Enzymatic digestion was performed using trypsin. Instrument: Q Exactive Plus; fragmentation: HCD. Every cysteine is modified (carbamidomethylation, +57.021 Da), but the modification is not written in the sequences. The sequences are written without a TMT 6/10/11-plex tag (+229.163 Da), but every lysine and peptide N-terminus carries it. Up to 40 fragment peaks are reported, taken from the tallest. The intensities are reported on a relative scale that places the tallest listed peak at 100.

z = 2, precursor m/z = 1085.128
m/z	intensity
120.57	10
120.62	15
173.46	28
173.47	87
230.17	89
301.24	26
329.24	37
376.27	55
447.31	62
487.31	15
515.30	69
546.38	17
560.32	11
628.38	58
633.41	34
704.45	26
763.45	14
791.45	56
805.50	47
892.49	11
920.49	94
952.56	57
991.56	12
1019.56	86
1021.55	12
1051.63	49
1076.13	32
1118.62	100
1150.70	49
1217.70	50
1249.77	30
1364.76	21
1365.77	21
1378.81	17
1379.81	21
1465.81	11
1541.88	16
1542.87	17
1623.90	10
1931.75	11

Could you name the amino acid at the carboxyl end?
K (lysine).

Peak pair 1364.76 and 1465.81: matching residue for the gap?
A difference of 101.05 is observed; it matches threonine (T), residue mass 101.05.

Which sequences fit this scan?
VGELYEVVVFTASVAK, confident

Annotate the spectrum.
b8 = 1118.62, b6 = 920.49, whole tag = 230.17, b7 = 1019.56, b3 = 515.30, y2 = 447.31, b4 = 628.38, y7 = 952.56, b5 = 791.45, y1 = 376.27, b9 = 1217.70, y9 = 1150.70, y8 = 1051.63, y6 = 805.50, b1 = 329.24, y4 = 633.41, precursor-H2O++ = 1076.13, y10 = 1249.77, a1 = 301.24, y5 = 704.45, b10 M+1 = 1365.77, b10 = 1364.76, y11 M+1 = 1379.81, y3 = 546.38, y11 = 1378.81, y12 = 1541.88, a3 = 487.31, a5 = 763.45, a7 = 991.56, b11 = 1465.81, a6 = 892.49

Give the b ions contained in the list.
b1, b3, b4, b5, b6, b7, b8, b9, b10 and b11.

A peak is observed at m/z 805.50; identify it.
m/z 805.50 is y6: the last 6 residues (TASVAK), charge 1+.

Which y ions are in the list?
y1, y2, y3, y4, y5, y6, y7, y8, y9, y10, y11 and y12.

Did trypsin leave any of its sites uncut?
None present.